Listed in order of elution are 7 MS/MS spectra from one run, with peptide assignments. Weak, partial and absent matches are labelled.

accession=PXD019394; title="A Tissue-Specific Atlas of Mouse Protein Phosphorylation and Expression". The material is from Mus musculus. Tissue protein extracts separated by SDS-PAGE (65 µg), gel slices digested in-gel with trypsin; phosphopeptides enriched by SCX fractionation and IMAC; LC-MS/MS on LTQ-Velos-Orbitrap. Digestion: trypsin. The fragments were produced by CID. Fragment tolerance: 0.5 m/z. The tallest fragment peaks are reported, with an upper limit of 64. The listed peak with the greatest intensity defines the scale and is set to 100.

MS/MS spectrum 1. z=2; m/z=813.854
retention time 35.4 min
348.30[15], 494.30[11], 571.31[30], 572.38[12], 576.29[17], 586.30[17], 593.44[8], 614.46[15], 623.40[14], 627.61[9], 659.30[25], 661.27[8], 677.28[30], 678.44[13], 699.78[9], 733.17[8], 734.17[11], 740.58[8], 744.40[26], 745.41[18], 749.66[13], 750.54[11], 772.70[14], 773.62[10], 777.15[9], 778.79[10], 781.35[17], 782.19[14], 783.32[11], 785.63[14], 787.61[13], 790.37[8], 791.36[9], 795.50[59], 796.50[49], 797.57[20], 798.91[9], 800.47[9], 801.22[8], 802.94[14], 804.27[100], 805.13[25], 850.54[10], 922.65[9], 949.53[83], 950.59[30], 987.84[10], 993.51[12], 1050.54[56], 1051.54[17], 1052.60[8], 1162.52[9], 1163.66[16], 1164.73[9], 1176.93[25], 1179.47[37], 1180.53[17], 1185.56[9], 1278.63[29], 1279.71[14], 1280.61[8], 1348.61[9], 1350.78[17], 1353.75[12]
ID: M(+15.99)AEVETPTGAETDMK with an M+1 precursor
Conf.: 0.99
Not ruled out: none found
Stretches of unproven order: M1-E3, P7-A10, T12-D13, M14-K15
Peak annotations:
348.30[15] [b(3)], 494.30[11] [y(4)], 571.31[30] [?], 572.38[12] [?], 576.29[17] [b(5)], 586.30[17] [?], 593.44[8] [?], 614.46[15] [?], 623.40[14] [y(5)], 627.61[9] [?], 659.30[25] [b(6)-H2O], 661.27[8] [?], 677.28[30] [b(6)], 678.44[13] [b(6) iso1], 699.78[9] [?], 733.17[8] [?], 734.17[11] [?], 740.58[8] [?], 744.40[26] [?], 745.41[18] [?], 749.66[13] [?], 750.54[11] [?], 772.70[14] [?], 773.62[10] [?], 777.15[9] [?], 778.79[10] [?], 781.35[17] [?], 782.19[14] [?], 783.32[11] [?], 785.63[14] [?], 787.61[13] [?], 790.37[8] [?], 791.36[9] [?], 795.50[59] [?], 796.50[49] [?], 797.57[20] [?], 798.91[9] [?], 800.47[9] [?], 801.22[8] [?], 802.94[14] [?], 804.27[100] [prec-H2O 2+], 805.13[25] [?], 850.54[10] [?], 922.65[9] [?], 949.53[83] [y(9)], 950.59[30] [y(9) iso1], 987.84[10] [?], 993.51[12] [?], 1050.54[56] [y(10)], 1051.54[17] [y(10) iso1], 1052.60[8] [?], 1162.52[9] [y(11)-NH3], 1163.66[16] [?], 1164.73[9] [?], 1176.93[25] [?], 1179.47[37] [y(11)], 1180.53[17] [y(11) iso1], 1185.56[9] [?], 1278.63[29] [y(12)], 1279.71[14] [y(12) iso1], 1280.61[8] [?], 1348.61[9] [b(13)], 1350.78[17] [?], 1353.75[12] [?]

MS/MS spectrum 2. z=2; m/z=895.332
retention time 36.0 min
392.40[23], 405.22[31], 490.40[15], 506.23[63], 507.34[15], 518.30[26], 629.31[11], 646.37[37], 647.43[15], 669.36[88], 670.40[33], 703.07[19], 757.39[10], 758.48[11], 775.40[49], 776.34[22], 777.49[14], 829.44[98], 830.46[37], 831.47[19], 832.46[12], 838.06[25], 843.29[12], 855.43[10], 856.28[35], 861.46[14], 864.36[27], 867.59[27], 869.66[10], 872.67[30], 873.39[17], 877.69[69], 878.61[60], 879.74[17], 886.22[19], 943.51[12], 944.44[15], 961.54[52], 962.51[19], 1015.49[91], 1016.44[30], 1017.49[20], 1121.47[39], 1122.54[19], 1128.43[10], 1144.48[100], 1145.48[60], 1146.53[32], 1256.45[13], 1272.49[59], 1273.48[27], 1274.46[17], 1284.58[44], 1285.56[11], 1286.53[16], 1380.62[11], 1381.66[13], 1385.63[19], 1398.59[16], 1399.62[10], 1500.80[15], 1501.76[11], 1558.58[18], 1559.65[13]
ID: no reliable match

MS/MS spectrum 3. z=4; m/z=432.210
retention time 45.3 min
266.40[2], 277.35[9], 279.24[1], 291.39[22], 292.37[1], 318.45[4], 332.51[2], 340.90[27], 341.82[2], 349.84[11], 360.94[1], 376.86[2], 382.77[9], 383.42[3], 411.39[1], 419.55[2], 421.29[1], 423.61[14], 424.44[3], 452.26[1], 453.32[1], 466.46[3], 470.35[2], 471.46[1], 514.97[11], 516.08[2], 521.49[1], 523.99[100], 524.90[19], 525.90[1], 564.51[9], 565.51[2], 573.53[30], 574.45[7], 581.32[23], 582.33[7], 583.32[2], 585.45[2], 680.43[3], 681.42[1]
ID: HEWQVN(+0.98)GLDDIKDR
Conf.: 0.85
Not ruled out: none found
Stretches of unproven order: H1-Q4, G7-D10, I11-R14
Peak annotations:
266.40[2] [y(4) 2+], 277.35[9] [?], 279.24[1] [?], 291.39[22] [b(4) 2+], 292.37[1] [?], 318.45[4] [?], 332.51[2] [?], 340.90[27] [b(5) 2+], 341.82[2] [?], 349.84[11] [y(9) 3+], 360.94[1] [?], 376.86[2] [?], 382.77[9] [y(10) 3+], 383.42[3] [?], 411.39[1] [?], 419.55[2] [?], 421.29[1] [?], 423.61[14] [?], 424.44[3] [?], 452.26[1] [?], 453.32[1] [?], 466.46[3] [y(8) 2+], 470.35[2] [?], 471.46[1] [?], 514.97[11] [y(9)-H2O 2+], 516.08[2] [?], 521.49[1] [?], 523.99[100] [y(9) 2+], 524.90[19] [?], 525.90[1] [?], 564.51[9] [y(10)-H2O 2+], 565.51[2] [?], 573.53[30] [y(10) 2+], 574.45[7] [?], 581.32[23] [b(4)], 582.33[7] [b(4) iso1], 583.32[2] [?], 585.45[2] [?], 680.43[3] [b(5)], 681.42[1] [b(5) iso1]

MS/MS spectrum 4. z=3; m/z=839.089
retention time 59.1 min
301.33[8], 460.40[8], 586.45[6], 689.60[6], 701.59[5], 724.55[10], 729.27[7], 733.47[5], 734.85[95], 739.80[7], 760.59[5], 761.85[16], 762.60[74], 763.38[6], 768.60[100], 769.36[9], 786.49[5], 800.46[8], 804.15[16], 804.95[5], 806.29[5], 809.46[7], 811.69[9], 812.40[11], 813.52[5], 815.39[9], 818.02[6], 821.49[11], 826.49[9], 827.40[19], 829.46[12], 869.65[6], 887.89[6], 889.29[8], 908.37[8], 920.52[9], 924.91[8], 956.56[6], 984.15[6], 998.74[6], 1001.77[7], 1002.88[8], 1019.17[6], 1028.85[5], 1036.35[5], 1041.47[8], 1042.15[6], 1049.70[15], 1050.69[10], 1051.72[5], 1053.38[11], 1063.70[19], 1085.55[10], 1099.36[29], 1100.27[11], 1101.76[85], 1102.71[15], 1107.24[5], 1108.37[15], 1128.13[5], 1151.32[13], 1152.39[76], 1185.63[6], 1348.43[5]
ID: VLTPTQVM(+15.99)N(+0.98)RPSSISWDGLDPGK
Conf.: 0.90
Not ruled out: none found
Stretches of unproven order: V1-L2, T5-V7, M8-W16, G18-D20, P21-K23
Peak annotations:
301.33[8] [y(3)], 460.40[8] [?], 586.45[6] [y(6)], 689.60[6] [?], 701.59[5] [?], 724.55[10] [?], 729.27[7] [?], 733.47[5] [?], 734.85[95] [y(20) 3+], 739.80[7] [?], 760.59[5] [?], 761.85[16] [?], 762.60[74] [b(14)-H2O 2+ or y(21)-H2O 3+], 763.38[6] [?], 768.60[100] [y(21) 3+], 769.36[9] [?], 786.49[5] [?], 800.46[8] [?], 804.15[16] [?], 804.95[5] [?], 806.29[5] [?], 809.46[7] [?], 811.69[9] [?], 812.40[11] [?], 813.52[5] [?], 815.39[9] [y(15) 2+ or b(15) 2+], 818.02[6] [?], 821.49[11] [?], 826.49[9] [?], 827.40[19] [?], 829.46[12] [?], 869.65[6] [?], 887.89[6] [?], 889.29[8] [y(16) 2+], 908.37[8] [b(16) 2+], 920.52[9] [?], 924.91[8] [?], 956.56[6] [?], 984.15[6] [?], 998.74[6] [?], 1001.77[7] [?], 1002.88[8] [?], 1019.17[6] [?], 1028.85[5] [?], 1036.35[5] [?], 1041.47[8] [b(19)-H2O 2+], 1042.15[6] [?], 1049.70[15] [?], 1050.69[10] [?], 1051.72[5] [?], 1053.38[11] [y(19) 2+], 1063.70[19] [?], 1085.55[10] [?], 1099.36[29] [?], 1100.27[11] [?], 1101.76[85] [y(20) 2+], 1102.71[15] [?], 1107.24[5] [?], 1108.37[15] [b(20) 2+], 1128.13[5] [?], 1151.32[13] [?], 1152.39[76] [y(21) 2+], 1185.63[6] [?], 1348.43[5] [?]

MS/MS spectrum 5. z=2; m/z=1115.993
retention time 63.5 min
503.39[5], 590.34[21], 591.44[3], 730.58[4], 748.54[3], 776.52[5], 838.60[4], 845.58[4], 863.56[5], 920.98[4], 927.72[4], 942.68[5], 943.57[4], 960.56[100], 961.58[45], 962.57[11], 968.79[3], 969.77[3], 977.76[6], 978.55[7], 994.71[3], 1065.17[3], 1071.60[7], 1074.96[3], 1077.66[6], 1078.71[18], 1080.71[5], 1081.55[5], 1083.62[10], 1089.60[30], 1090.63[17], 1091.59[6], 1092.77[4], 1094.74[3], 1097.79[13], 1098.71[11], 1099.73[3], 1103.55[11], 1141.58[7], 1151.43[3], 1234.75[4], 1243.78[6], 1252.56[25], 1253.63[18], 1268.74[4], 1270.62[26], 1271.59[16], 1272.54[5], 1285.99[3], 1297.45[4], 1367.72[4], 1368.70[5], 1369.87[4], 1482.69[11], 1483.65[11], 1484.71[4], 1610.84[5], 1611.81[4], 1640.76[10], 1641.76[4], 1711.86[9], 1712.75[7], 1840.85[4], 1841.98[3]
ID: EFLETQDDYEPSWSLQDK with an M+1 precursor
Conf.: 0.90
Not ruled out: none found
Stretches of unproven order: E1-F2, P11-S12, L15-K18
Peak annotations:
503.39[5] [y(4)], 590.34[21] [y(5)], 591.44[3] [y(5) iso1], 730.58[4] [?], 748.54[3] [b(6)], 776.52[5] [y(6)], 838.60[4] [?], 845.58[4] [?], 863.56[5] [?], 920.98[4] [y(15) 2+], 927.72[4] [?], 942.68[5] [?], 943.57[4] [?], 960.56[100] [y(8)], 961.58[45] [y(8) iso1], 962.57[11] [?], 968.79[3] [?], 969.77[3] [?], 977.76[6] [y(16) 2+], 978.55[7] [b(8)], 994.71[3] [?], 1065.17[3] [?], 1071.60[7] [y(9)-H2O], 1074.96[3] [?], 1077.66[6] [?], 1078.71[18] [?], 1080.71[5] [?], 1081.55[5] [?], 1083.62[10] [?], 1089.60[30] [y(9)], 1090.63[17] [y(9) iso1], 1091.59[6] [?], 1092.77[4] [?], 1094.74[3] [?], 1097.79[13] [?], 1098.71[11] [?], 1099.73[3] [?], 1103.55[11] [?], 1141.58[7] [b(9)], 1151.43[3] [?], 1234.75[4] [y(10)-H2O], 1243.78[6] [?], 1252.56[25] [b(10)-H2O or y(10)], 1253.63[18] [?], 1268.74[4] [?], 1270.62[26] [b(10)], 1271.59[16] [b(10) iso1], 1272.54[5] [?], 1285.99[3] [?], 1297.45[4] [?], 1367.72[4] [?], 1368.70[5] [?], 1369.87[4] [?], 1482.69[11] [y(12)], 1483.65[11] [y(12) iso1], 1484.71[4] [?], 1610.84[5] [y(13)], 1611.81[4] [y(13) iso1], 1640.76[10] [b(13)], 1641.76[4] [b(13) iso1], 1711.86[9] [y(14)], 1712.75[7] [y(14) iso1], 1840.85[4] [?], 1841.98[3] [?]

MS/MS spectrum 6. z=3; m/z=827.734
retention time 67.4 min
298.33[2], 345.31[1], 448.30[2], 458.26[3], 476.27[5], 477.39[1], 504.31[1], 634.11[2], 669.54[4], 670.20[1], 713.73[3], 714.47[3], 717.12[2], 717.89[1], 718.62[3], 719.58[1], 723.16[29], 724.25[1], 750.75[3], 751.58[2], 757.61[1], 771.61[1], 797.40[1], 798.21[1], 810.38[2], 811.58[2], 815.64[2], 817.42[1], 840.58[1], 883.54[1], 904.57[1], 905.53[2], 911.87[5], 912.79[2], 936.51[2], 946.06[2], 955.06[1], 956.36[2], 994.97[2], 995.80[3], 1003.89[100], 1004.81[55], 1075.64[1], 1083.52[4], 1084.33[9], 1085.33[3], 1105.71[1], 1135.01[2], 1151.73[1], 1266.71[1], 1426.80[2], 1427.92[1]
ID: N(+0.98)SLC(+57.02)PSGGNILTPLLQQDC(+57.02)HQK
Conf.: 0.45
Not ruled out: NSLC(+57.02)PSGGN(+0.98)ILTPLLQQDC(+57.02)HQK (prob. 0.35)
The fragments leave the site open.
Peak annotations (first sequence):
298.33[2] [?], 345.31[1] [?], 448.30[2] [a(4)], 458.26[3] [b(4)-H2O], 476.27[5] [b(4)], 477.39[1] [b(4) iso1], 504.31[1] [?], 634.11[2] [?], 669.54[4] [?], 670.20[1] [?], 713.73[3] [b(14) 2+], 714.47[3] [?], 717.12[2] [?], 717.89[1] [?], 718.62[3] [?], 719.58[1] [?], 723.16[29] [y(19) 3+], 724.25[1] [?], 750.75[3] [?], 751.58[2] [?], 757.61[1] [?], 771.61[1] [?], 797.40[1] [?], 798.21[1] [?], 810.38[2] [?], 811.58[2] [?], 815.64[2] [y(6)], 817.42[1] [?], 840.58[1] [?], 883.54[1] [?], 904.57[1] [?], 905.53[2] [?], 911.87[5] [y(16) 2+], 912.79[2] [?], 936.51[2] [?], 946.06[2] [y(17)-H2O 2+], 955.06[1] [?], 956.36[2] [?], 994.97[2] [?], 995.80[3] [?], 1003.89[100] [y(18) 2+], 1004.81[55] [?], 1075.64[1] [?], 1083.52[4] [y(19) 2+], 1084.33[9] [?], 1085.33[3] [?], 1105.71[1] [?], 1135.01[2] [?], 1151.73[1] [?], 1266.71[1] [?], 1426.80[2] [?], 1427.92[1] [?]

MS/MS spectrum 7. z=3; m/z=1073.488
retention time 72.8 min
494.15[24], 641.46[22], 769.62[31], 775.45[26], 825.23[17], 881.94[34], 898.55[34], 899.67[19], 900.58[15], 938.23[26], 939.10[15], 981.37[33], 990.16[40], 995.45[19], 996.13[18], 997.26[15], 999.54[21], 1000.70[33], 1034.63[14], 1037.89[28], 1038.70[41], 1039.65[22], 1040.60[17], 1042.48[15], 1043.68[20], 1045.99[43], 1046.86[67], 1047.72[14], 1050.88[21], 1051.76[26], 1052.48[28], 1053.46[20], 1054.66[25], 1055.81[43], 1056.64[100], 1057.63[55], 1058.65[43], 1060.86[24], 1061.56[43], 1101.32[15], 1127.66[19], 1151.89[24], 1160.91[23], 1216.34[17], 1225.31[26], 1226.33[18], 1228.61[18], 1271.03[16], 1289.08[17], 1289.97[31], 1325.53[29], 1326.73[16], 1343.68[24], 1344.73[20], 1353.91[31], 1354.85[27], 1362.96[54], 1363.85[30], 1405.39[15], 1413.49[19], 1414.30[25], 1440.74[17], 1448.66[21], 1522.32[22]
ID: KQVEVDC(+57.02)QQ(+0.98)C(+57.02)MLEILDTAGTEQFTAM(+15.99)R
Conf.: 0.25
Not ruled out: KQ(+0.98)VEVDC(+57.02)QQC(+57.02)MLEILDTAGTEQFTAM(+15.99)R (prob. 0.25); KQVEVDC(+57.02)Q(+0.98)QC(+57.02)MLEILDTAGTEQFTAM(+15.99)R (prob. 0.20); KQVEVDC(+57.02)QQC(+57.02)MLEILDTAGTEQFTAM(+15.99)R with an M+1 precursor (prob. 0.20)
The 1 Da shift has two readings: isotope or deamidation.
Peak annotations (first sequence):
494.15[24] [y(4) or b(8) 2+], 641.46[22] [y(5)], 769.62[31] [y(6)], 775.45[26] [?], 825.23[17] [?], 881.94[34] [b(14) 2+], 898.55[34] [y(7)], 899.67[19] [y(7) iso1], 900.58[15] [?], 938.23[26] [?], 939.10[15] [?], 981.37[33] [?], 990.16[40] [?], 995.45[19] [?], 996.13[18] [b(16) 2+], 997.26[15] [?], 999.54[21] [y(8)], 1000.70[33] [?], 1034.63[14] [?], 1037.89[28] [?], 1038.70[41] [?], 1039.65[22] [?], 1040.60[17] [?], 1042.48[15] [?], 1043.68[20] [?], 1045.99[43] [?], 1046.86[67] [b(17) 2+], 1047.72[14] [?], 1050.88[21] [?], 1051.76[26] [?], 1052.48[28] [y(18) 2+], 1053.46[20] [?], 1054.66[25] [?], 1055.81[43] [?], 1056.64[100] [y(9)], 1057.63[55] [y(9) iso1], 1058.65[43] [?], 1060.86[24] [?], 1061.56[43] [?], 1101.32[15] [?], 1127.66[19] [y(10)], 1151.89[24] [?], 1160.91[23] [?], 1216.34[17] [?], 1225.31[26] [?], 1226.33[18] [?], 1228.61[18] [y(11)], 1271.03[16] [?], 1289.08[17] [?], 1289.97[31] [b(22) 2+], 1325.53[29] [?], 1326.73[16] [?], 1343.68[24] [y(12)], 1344.73[20] [y(12) iso1], 1353.91[31] [?], 1354.85[27] [?], 1362.96[54] [b(23) 2+], 1363.85[30] [?], 1405.39[15] [?], 1413.49[19] [?], 1414.30[25] [?], 1440.74[17] [?], 1448.66[21] [?], 1522.32[22] [?]